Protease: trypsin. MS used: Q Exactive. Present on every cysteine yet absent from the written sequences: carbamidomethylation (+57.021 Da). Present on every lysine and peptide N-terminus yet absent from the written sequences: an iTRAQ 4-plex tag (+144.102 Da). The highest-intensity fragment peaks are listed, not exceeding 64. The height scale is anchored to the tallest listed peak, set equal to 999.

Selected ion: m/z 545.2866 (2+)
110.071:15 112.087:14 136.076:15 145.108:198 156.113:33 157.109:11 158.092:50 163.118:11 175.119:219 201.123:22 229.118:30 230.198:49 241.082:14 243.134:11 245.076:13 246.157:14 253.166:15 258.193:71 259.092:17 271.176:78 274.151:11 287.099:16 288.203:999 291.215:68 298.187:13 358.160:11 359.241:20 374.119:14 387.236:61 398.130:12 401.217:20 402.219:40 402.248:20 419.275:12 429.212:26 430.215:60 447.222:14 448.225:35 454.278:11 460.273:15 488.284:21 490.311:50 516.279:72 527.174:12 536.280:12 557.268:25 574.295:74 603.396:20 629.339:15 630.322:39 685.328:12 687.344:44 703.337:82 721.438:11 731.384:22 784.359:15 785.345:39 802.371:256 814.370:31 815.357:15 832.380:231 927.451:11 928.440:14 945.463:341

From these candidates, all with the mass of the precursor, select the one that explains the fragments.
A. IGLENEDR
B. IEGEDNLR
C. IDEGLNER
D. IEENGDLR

The peptide is IEENGDLR (D).

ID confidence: 99%
Ions assigned: 288.203 (y2) | 802.371 (b6) | 832.380 (y7) | 175.119 (y1) | 145.108 (intact tag) | 703.337 (y6) | 271.176 (y2-17) | 574.295 (y5) | 516.279 (b3) | 258.193 (b1) | 387.236 (b2) | 158.092 (y1-17) | 230.198 (a1) | 687.344 (b5) | 630.322 (b4) | 785.345 (b6-17) | 814.370 (y7-18) | 229.118 (internal DL) | 557.268 (y5-17) | 201.123 (internal DL-28) | 488.284 (a3) | 359.241 (a2) | 259.092 (internal EE) | 287.099 (internal NGD) | 784.359 (b6-18) | 815.357 (y7-17) | 241.082 (internal EE-18) | 112.087 (imm(R-17)) | 536.280 (precursor-18^2+) | 685.328 (y6-18) | 157.109 (y1-18)